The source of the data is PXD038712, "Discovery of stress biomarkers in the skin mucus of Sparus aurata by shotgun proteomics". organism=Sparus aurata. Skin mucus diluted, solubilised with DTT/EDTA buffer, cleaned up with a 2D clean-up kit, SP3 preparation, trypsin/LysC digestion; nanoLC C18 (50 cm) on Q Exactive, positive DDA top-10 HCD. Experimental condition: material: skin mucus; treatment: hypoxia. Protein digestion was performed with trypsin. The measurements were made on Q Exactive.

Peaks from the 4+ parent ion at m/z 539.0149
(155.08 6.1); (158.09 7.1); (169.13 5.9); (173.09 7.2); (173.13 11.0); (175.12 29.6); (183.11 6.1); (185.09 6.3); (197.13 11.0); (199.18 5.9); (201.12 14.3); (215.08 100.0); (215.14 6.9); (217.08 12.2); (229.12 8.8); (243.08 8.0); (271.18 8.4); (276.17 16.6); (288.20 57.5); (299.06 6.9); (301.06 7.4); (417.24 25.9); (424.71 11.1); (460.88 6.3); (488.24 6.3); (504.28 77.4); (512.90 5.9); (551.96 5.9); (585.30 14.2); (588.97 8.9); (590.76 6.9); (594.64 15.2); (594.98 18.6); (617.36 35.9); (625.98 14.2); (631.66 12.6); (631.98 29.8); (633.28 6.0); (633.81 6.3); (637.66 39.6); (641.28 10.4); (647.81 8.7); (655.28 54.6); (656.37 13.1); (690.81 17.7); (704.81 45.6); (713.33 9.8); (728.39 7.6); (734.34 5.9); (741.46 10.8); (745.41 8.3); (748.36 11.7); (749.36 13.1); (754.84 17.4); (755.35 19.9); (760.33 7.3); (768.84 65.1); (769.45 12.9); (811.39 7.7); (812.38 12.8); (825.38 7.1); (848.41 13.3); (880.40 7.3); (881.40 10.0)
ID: C[Pyro-carbamidomethyl]VEEETRRHEVQLSELR - 70%
Neutral mass: 2152.030 Da
Peak labels:
y(1) 175.12
y(2) 288.20
y(3) 417.24
y(4) 504.28
y(5) 617.36
y(6) 745.41
y(14)^3 594.64
y(15)^3 637.66
b(2) 243.08
b(9)^2 590.76
b(10)^2 655.28
b(11)^2 704.81
b(12)^2 768.84
b(12)^3 512.90
b(13)^2 825.38
y(1)-17 158.09
y(2)-17 271.18
y(6)-17 728.39
b(12)-17^2 760.33
a(2) 215.08
internal-LS-28 173.13
internal-LS-18 183.11
internal-LS 201.12
internal-SE 217.08
internal-VE 229.12
y(14)^3 isotope 594.98